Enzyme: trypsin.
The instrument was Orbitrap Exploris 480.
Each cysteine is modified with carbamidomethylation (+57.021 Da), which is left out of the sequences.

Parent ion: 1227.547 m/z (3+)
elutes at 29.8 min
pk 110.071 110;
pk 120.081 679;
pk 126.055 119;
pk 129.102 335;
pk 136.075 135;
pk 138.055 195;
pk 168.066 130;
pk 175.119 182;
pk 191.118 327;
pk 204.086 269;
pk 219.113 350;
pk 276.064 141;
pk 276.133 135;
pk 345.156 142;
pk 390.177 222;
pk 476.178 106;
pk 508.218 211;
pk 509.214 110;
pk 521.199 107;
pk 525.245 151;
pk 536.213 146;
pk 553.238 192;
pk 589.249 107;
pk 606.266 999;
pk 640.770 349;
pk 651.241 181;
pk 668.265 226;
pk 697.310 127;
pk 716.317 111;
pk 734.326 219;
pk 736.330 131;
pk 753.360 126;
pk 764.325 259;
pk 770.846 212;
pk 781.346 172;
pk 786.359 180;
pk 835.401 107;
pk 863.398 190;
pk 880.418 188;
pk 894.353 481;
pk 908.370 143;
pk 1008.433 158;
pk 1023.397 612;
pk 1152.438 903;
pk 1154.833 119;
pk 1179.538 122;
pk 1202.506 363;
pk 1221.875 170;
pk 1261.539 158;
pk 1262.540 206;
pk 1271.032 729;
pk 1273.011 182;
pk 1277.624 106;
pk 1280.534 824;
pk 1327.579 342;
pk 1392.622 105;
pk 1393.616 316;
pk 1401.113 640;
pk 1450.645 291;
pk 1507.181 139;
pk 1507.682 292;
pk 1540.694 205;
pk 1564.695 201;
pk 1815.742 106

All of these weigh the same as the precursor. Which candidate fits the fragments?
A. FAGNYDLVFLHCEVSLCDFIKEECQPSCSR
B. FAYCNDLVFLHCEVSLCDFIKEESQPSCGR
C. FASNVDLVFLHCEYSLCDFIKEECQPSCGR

Answer: A (FAGNYDLVFLHCEVSLCDFIKEECQPSCSR). How many b and y ions does each candidate match? 31 for A, 4 for B and 2 for C.

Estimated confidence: 99%
Peak assignments:
110.071  immonium H
120.081  immonium F
136.075  immonium Y
175.119  y1
191.118  a2
219.113  b2
276.064  CD internal
276.133  b3
390.177  b4
476.178  CEVS internal
509.214  y4
525.245  a5
536.213  b5-NH3
553.238  b5
606.266  y5
640.770  y10(2+)
651.241  b6-NH3
668.265  b6
697.310  y11(2+)
716.317  y6-H2O
734.326  y6
753.360  a7
764.325  b7-NH3
770.846  y12(2+)
781.346  b7
863.398  b8-NH3
880.418  b8
894.353  y7
908.370  y14(2+)
1008.433  y16(2+)
1023.397  y8
1152.438  y9
1202.506  y19(2+)
1221.875  p-NH3(3+)
1271.032  y20(2+)
1277.624  b11
1280.534  y10
1327.579  y21(2+)
1393.616  y11
1401.113  y22(2+)
1450.645  y23(2+)
1507.181  y24(2+)
1507.682  y24(2+)+i
1540.694  y12
1564.695  y25(2+)
1815.742  y14